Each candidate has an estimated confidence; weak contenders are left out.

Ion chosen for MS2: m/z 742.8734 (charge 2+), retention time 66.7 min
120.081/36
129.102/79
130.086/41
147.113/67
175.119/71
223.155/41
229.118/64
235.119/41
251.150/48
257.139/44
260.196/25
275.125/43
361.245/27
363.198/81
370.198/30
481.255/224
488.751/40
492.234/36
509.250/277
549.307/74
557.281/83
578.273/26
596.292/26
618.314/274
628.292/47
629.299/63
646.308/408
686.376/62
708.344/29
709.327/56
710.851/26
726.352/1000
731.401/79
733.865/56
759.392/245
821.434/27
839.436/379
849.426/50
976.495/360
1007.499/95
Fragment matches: 175.119 (y(1)) | 363.198 (y(3)) | 629.299 (y(5)) | 726.352 (y(6)) | 839.436 (y(7)) | 976.495 (y(8)) | 488.751 (y(8)++) | 557.281 (y(9)++) | 509.250 (b(4)) | 646.308 (b(5)) | 759.392 (b(6)) | 708.344 (y(6)-H2O) | 709.327 (y(6)-NH3) | 628.292 (b(5)-H2O) | 481.255 (a(4)) | 618.314 (a(5)) | 731.401 (a(6)) | 733.865 (p-H2O++) | 223.155 (internal-HL-CO) | 235.119 (internal-PH) | 251.150 (internal-HL) | 275.125 (internal-HH) | 120.081 (Imm-F)
Proposed peptide: [Gln->pyro-Glu]-QLFHHLPHETSR
Chance of being right: 99%
Modified residues: cyclisation to pyroglutamate on the N-terminus
Precursor mass error: +0.1 ppm
Bonds covered: 7 of 11
Organism: Homo sapiens

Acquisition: The biological source of the sample is Homo sapiens. Sample conditions: run type: fraction series; strain: HEK293; material: cells; dose: 250 µg peptide; fraction: 06. Protease: trypsin. Note that fragmentation was by HCD.